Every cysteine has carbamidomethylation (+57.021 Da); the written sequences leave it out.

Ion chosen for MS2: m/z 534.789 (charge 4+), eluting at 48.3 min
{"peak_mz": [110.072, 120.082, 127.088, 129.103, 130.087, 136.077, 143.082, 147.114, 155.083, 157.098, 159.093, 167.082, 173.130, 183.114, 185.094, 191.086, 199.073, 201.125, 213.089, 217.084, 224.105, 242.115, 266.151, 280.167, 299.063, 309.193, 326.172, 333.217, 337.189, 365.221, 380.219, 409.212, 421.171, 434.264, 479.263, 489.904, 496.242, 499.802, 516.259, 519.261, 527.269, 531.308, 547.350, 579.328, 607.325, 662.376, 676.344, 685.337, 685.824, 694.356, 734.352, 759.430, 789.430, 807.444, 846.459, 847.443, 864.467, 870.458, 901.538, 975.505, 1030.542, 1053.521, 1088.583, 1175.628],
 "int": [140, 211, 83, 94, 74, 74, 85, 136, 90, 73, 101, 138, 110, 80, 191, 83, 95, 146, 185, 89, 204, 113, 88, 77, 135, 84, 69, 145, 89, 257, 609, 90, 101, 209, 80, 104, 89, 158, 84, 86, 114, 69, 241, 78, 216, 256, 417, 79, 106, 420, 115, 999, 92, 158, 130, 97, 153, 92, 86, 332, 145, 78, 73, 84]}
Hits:
* PPAVNGASLGPSISEPDLTSVK (prob. 99%)
Calculated mass: 2135.1110 Da | Cleavages seen: 16 of 21 | Measured neutral mass: 2135.127 Da
Annotated peaks: 127.09 -> int(GP-CO) | 129.10 -> y(1)-H2O | 130.09 -> y(1)-NH3 | 147.11 -> y(1) | 155.08 -> int(GP) | 157.10 -> int(PS-CO) | 167.08 -> int(PS-H2O) | 173.13 -> int(SL-CO) | 183.11 -> int(SL-H2O) | 185.09 -> int(PS) | 199.07 -> int(SE-H2O) | 201.13 -> int(SL) | 213.09 -> int(PD) | 217.08 -> int(SE) | 224.11 -> int(GPS-H2O) | 242.12 -> int(GPS) | 266.15 -> b(3) | 326.17 -> int(PDL) | 333.22 -> y(3) | 365.22 -> b(4) | 380.22 -> y(7)++ | 434.26 -> y(4) | 479.26 -> b(5) | 519.26 -> b(6)-NH3 | 547.35 -> y(5) | 579.33 -> a(7) | 607.33 -> b(7) | 662.38 -> y(6) | 676.34 -> b(8)-H2O | 694.36 -> b(8) | 759.43 -> y(7) | 789.43 -> b(9)-H2O | 807.44 -> b(9) | 846.46 -> b(10)-H2O | 847.44 -> b(10)-NH3 | 864.47 -> b(10) | 870.46 -> y(8)-H2O | 975.51 -> y(9) | 1030.54 -> b(12)-H2O | 1088.58 -> y(10) | 1175.63 -> y(11)

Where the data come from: Species of origin: Homo sapiens. Fragmentation was done with HCD.